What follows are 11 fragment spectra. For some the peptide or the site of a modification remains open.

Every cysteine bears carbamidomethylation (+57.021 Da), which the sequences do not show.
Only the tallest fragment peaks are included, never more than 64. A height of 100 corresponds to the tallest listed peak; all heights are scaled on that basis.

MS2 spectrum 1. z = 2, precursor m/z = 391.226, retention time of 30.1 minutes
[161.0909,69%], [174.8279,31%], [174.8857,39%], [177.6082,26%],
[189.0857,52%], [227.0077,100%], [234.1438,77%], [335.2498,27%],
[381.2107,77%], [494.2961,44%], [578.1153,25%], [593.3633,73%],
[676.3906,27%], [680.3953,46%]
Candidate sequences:
1. TSVLFSK	99%
Identified fragments: y2 at 234.1438; y3 at 381.2107; y4 at 494.2961; y5 at 593.3633; y6 at 680.3953; b2 at 189.0857; a2 at 161.0909

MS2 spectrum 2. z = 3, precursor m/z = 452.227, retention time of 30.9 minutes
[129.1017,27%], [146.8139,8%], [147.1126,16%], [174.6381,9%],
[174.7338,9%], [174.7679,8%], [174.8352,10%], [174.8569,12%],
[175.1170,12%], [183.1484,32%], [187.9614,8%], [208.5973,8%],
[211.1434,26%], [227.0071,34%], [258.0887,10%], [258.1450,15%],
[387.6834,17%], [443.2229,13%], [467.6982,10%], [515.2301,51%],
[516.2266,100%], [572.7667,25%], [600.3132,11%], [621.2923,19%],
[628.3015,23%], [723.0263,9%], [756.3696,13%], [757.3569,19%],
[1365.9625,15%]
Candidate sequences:
1. LPLPCPECGRR	99%
Identified fragments: y1 at 175.1170; y6^2+ at 387.6834; y7^2+ at 467.6982; y8^2+ at 516.2266; y9^2+ at 572.7667; y10^2+ at 621.2923; b2 at 211.1434; a2 at 183.1484; int(PC) at 258.0887

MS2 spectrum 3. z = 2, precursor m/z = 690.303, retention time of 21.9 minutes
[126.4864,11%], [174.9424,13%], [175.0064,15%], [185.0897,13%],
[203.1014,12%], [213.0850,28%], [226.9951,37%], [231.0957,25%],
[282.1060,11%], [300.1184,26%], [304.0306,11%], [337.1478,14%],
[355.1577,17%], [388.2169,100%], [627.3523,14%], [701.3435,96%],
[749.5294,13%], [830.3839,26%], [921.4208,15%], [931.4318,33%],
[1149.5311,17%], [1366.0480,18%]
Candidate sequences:
1. ETSMTEPSEPGSK	90%
Identified fragments: y4 at 388.2169; y7 at 701.3435; y8 at 830.3839; y9 at 931.4318; b2 at 231.0957; b2-H2O at 213.0850; b3-H2O at 300.1184; a2 at 203.1014; int(PS) at 185.0897

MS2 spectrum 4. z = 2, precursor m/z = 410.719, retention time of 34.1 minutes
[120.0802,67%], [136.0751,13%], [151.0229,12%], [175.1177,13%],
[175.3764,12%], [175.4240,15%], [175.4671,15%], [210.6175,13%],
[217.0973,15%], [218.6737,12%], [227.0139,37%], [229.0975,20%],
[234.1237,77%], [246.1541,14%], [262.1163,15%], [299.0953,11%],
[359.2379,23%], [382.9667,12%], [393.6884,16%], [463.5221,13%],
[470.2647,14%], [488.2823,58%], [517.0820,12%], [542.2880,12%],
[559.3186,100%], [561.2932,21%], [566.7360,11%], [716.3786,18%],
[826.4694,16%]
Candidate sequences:
1. NFAELAR	99%
Identified fragments: y1 at 175.1177; y2 at 246.1541; y3 at 359.2379; y4 at 488.2823; y5 at 559.3186; b2 at 262.1163; y4-H2O at 470.2647; y5-NH3 at 542.2880; a2 at 234.1237; imm(F) at 120.0802

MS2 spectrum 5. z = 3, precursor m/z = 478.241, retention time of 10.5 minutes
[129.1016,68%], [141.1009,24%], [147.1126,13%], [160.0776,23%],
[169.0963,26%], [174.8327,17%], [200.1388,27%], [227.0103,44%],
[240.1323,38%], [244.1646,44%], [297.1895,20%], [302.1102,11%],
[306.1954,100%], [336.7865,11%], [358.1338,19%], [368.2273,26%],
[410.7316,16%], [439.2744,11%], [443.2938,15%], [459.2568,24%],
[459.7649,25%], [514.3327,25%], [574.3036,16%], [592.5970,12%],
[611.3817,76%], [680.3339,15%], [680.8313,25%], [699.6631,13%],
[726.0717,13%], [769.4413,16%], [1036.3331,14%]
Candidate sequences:
1. MTENSTSAPAAKPK	90%
Identified fragments: y1 at 147.1126; y2 at 244.1646; y4 at 443.2938; y5 at 514.3327; y6 at 611.3817; y6^2+ at 306.1954; y8 at 769.4413; y1-H2O at 129.1016; int(APA) at 240.1323; int(AKP) at 297.1895; int(PAAK) at 368.2273

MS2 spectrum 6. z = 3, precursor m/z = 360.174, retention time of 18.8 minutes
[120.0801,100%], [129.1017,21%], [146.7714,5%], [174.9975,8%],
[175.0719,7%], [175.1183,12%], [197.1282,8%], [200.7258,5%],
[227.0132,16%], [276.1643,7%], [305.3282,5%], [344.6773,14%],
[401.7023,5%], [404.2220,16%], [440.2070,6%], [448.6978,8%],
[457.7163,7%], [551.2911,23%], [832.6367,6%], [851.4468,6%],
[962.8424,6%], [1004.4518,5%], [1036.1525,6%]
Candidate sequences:
1. FENHFQTR	99%
Identified fragments: y1 at 175.1183; y2 at 276.1643; y3 at 404.2220; y4 at 551.2911; y5^2+ at 344.6773; y6^2+ at 401.7023; imm(F) at 120.0801

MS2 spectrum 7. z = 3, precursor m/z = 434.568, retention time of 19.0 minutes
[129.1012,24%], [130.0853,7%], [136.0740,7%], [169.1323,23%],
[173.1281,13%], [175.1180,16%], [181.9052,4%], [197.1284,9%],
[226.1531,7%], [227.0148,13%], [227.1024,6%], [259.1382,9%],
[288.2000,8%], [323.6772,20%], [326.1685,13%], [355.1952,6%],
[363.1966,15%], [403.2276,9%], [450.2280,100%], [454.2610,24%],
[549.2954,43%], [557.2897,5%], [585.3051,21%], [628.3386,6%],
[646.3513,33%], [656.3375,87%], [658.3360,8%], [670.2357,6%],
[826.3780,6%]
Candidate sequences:
1. KPEVMAPVSSTR	99%
Identified fragments: y1 at 175.1180; y3 at 363.1966; y4 at 450.2280; y5 at 549.2954; y6 at 646.3513; y6^2+ at 323.6772; b2 at 226.1531; b3 at 355.1952; b4 at 454.2610; b5 at 585.3051; b6 at 656.3375; y2-NH3 at 259.1382; y6-H2O at 628.3386; int(PV-CO) at 169.1323; int(PV) at 197.1284; int(PE) at 227.1024; int(PEV) at 326.1685

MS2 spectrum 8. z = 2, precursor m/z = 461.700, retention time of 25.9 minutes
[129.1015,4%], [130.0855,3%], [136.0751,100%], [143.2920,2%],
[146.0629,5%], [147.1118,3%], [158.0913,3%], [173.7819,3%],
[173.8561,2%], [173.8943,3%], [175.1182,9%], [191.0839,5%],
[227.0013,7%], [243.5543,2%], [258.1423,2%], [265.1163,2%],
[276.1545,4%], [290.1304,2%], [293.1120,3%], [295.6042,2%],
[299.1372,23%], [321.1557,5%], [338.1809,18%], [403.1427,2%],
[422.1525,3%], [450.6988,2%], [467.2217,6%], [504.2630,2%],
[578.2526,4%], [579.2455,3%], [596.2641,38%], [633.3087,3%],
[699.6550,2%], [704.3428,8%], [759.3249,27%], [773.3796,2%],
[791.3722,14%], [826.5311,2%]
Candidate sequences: no reliable match

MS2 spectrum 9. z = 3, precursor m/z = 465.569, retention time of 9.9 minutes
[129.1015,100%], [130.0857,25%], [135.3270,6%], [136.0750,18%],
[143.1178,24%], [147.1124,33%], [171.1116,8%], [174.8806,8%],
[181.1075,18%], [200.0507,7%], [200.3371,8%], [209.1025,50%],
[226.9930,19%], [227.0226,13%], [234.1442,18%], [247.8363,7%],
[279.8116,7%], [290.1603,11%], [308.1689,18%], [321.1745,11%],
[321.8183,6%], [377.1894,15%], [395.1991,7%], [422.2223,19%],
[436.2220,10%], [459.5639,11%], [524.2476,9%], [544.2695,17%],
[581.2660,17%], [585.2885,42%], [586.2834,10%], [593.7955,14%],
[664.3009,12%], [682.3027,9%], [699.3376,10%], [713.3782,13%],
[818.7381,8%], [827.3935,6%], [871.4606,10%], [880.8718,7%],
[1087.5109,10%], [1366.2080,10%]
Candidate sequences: not identified

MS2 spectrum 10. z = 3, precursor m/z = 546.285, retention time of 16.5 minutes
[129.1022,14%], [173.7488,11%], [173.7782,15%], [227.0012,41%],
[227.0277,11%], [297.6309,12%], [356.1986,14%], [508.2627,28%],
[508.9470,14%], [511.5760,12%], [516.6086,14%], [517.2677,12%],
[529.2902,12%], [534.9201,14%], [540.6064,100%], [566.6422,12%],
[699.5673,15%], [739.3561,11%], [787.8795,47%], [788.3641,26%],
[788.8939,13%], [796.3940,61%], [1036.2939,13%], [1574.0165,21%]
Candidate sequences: unassigned

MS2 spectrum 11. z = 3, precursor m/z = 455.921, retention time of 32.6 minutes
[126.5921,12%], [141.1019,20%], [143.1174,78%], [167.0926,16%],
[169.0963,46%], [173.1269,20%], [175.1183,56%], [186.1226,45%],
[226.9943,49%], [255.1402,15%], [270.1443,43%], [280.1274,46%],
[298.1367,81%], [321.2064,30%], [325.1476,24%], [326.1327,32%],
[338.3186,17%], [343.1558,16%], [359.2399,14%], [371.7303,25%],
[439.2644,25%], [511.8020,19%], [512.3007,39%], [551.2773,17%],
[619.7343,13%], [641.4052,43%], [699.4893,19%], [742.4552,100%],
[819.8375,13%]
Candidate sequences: no peptide assigned

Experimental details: Species of origin: Homo sapiens. Sample details: treatment: bait: KAT6A-TIF2 fusion. For digestion, trypsin was used. The instrument in this experiment was Orbitrap Exploris 480; ions were fragmented by HCD.